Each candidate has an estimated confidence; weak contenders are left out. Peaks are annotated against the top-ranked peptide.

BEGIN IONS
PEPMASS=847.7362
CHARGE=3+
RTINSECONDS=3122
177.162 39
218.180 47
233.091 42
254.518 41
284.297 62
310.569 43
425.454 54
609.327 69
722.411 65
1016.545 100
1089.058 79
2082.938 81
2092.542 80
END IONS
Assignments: 609.327 is y5 | 722.411 is y6 +I | 1016.545 is y8 +FF
Shortlist:
1. DSGLGDVAYFGAENEFFIFDSIK (confidence 60%)

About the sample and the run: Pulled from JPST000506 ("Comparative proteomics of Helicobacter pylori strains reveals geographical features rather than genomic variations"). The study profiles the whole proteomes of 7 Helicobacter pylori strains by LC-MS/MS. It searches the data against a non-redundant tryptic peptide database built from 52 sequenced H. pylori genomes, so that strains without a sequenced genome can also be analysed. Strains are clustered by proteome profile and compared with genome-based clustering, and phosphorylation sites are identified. Sample conditions: organism: Helicobacter pylori. Proteolytic enzyme: trypsin.